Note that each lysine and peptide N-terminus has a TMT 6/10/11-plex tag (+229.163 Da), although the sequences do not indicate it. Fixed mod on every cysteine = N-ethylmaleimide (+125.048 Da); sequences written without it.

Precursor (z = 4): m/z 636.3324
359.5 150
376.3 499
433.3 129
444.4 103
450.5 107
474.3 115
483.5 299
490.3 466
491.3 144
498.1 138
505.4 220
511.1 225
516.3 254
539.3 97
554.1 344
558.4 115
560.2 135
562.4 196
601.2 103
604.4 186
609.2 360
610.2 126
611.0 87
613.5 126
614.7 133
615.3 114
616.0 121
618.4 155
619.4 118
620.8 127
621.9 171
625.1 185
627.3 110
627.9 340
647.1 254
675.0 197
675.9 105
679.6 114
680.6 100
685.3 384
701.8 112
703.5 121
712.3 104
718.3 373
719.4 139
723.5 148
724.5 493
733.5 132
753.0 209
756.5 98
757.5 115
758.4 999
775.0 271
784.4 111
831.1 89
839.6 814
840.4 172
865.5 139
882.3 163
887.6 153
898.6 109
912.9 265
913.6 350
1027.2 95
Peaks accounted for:
y1+: 376.3
y2+: 490.3
y3+: 718.3
y4+: 865.5
b3+: 562.4
b8++: 675.0
b9++: 724.5
b10++: 775.0
b11++: 839.6
b12++: 912.9
b13++: 1027.2
y2+ 13C: 491.3
y3+ 13C: 719.4
Match: AM(ox)NDQGKEVTEFCNK
Confidence: 99%
Calculated monoisotopic mass: 2541.2812 Da
Share of listed intensity explained: 31%
Cleavages seen: 8 of 14
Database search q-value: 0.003
From protein: Prostaglandin E synthase 2 (Ptges2, Q8BWM0)
Residues: 193-207

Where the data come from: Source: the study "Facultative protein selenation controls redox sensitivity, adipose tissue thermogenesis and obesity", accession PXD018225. This one is from Mus musculus. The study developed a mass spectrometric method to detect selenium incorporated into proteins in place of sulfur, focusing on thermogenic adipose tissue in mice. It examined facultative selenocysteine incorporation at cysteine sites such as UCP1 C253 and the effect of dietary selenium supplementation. Proteolysis was carried out with trypsin. Spectra were recorded on LTQ Orbitrap Velos using CID fragmentation. Fragment masses are of low resolution, good to about 0.5 m/z.